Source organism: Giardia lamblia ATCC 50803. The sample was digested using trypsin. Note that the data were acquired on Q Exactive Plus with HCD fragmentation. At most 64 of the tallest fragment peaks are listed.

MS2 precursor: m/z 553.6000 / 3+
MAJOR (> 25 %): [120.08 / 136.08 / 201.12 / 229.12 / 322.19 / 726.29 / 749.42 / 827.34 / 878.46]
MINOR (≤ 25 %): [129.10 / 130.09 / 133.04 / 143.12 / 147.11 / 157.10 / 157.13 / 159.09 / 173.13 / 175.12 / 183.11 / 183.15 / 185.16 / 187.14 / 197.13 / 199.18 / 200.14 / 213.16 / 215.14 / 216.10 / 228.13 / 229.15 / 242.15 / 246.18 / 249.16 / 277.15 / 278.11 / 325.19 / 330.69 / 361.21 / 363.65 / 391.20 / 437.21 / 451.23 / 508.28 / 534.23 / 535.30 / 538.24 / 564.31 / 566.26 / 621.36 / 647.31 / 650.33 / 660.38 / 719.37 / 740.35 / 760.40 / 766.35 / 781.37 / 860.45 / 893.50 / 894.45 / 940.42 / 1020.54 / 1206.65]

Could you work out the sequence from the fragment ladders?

The precursor m/z of 553.6000 at charge 3+ translates to a neutral mass of 1657.778 Da.

y ladder (C-terminus first), start = water + proton (19.018):
y1 175.12: +156.10 = R
y2 322.19: +147.07 = F
y3 437.21: +115.02 = D
y4 566.26: +129.05 = E
y5 726.29: +160.03 = C(+57.02)
y6 827.34: +101.05 = T
y7 940.42: +113.08 = L/I
From: last y ion; to: whole peptide (MH+); difference: 718.37 = a gap of unknown composition

Reading the b ions from the N-terminus, with a proton (1.007) as the start:
b2 277.15: +276.14 = a gap that fits L/I + Y (order open)
b3 391.20: +114.05 = N
b? 719.37: +328.17 = a gap of unknown composition

These steps get as far as (276.14 Da)N(328.17 Da)LTC(+57.02)EDFR, leaving the gaps open. I and L are not distinguished.

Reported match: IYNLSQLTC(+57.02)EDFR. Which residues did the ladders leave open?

276.14 = IY (calculated 276.147)
328.17 = LSQ (calculated 328.175)
Its calculated mass is 1657.777 Da, and the precursor gives 1657.778.

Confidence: 99%
Annotation: 175.12 (y1 +R), 322.19 (y2 +F), 437.21 (y3 +D), 566.26 (y4 +E), 726.29 (y5 +C(+57.02)), 363.65 (y5 2+), 827.34 (y6 +T), 940.42 (y7 +L), 277.15 (b2 +IY), 391.20 (b3 +N), 719.37 (b6 +LSQ), 249.16 (a2), 120.08 (Imm-F), 133.04 (Imm-C(cam)), 136.08 (Imm-Y)
Likely also present: DLEGAIFDVK, 2+, precursor 553.79. Ions: 147.11 (y1), 229.12 (b2), 246.18 (y2), 361.21 (y3), 508.28 (y4), 621.36 (y5), 749.42 (y7), 878.46 (y8)